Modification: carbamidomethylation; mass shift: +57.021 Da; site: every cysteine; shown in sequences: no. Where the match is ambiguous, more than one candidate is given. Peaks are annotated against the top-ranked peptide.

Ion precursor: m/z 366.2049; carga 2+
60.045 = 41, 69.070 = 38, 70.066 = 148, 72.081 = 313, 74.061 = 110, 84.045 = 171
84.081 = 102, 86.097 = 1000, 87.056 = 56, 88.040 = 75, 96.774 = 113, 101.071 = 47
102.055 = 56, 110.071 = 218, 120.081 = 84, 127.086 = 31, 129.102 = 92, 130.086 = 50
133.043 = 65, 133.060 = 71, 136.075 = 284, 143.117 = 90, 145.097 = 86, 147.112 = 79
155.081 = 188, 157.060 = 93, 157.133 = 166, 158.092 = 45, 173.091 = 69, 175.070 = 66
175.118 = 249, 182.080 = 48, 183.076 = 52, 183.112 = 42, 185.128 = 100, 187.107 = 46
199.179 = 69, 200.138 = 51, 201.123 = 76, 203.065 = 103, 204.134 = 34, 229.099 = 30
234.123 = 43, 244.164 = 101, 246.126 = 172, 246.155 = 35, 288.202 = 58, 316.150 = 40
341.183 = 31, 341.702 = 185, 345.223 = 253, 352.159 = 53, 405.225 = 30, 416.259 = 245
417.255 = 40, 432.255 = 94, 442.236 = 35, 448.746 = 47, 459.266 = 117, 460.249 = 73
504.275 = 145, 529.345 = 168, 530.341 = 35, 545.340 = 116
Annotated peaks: 175.118 -> y1; 288.202 -> y2; 345.223 -> y3; 416.259 -> y4; 529.345 -> y5; 203.065 -> b2; 316.150 -> b3; 158.092 -> y1-NH3; 60.045 -> a1; 175.070 -> a2; 86.097 -> imm. L/I; 88.040 -> imm. D
Candidates, best first:
- SDLAGLR, probable, 95%
Mods: none | Molecular formula: C30H54N10O11 | Calculated monoisotopic mass: 730.3974 Da | Precursor mass error: -2.9 ppm | Bond coverage: 5 of 6 | Peptide ends: one end was not made by the enzyme | Order taken from the database: S1-D2

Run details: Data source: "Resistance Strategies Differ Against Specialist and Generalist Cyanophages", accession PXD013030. Sample conditions: organism: Synechococcus; treatment: cyanophage infection. The sample was digested using trypsin. These are HCD spectra acquired on Q Exactive.